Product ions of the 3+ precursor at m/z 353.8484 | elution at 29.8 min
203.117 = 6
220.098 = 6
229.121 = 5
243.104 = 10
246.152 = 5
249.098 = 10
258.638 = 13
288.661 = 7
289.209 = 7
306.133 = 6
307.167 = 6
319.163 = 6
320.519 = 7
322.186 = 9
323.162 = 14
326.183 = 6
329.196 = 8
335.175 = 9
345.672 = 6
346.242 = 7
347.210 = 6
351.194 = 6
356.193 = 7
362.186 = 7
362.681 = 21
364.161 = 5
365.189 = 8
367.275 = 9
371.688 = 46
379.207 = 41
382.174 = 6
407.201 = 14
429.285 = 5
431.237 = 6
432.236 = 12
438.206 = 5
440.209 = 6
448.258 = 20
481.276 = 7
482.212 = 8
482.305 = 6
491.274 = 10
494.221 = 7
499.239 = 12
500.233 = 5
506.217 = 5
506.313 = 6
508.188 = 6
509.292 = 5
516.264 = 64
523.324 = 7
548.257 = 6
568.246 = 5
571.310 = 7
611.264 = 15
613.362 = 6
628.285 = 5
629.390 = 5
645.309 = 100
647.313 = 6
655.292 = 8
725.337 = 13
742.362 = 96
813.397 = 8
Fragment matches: {"y2": 322.19, "y3": 379.21, "y4": 516.26, "y4++": 258.64, "y5": 645.31, "y5++": 323.16, "y6": 742.36, "y6++": 371.69, "y7": 813.40, "y7++": 407.20, "y3-NH3": 362.19, "y4-NH3": 499.24, "y5-NH3": 628.29, "y6-NH3": 725.34, "y6-H2O++": 362.68, "PEH internal": 364.16, "PEHGF internal": 568.25}
Candidate: VFAPEHGFR (99%)
Chemical formula: C50H70N14O12; Precursor error: -6.0 ppm; Cleavages seen: 6 of 8; Measured neutral mass: 1058.523 Da; Stretches of unproven order: V1-F2, F8-R9

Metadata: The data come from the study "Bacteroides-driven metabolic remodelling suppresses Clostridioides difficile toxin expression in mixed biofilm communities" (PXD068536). The origin of the sample is Phocaeicola dorei CL02T00C15. Sample conditions: strain: CL02T00C15; medium: SAB+ broth. The protease used was trypsin. MS used: timsTOF Pro.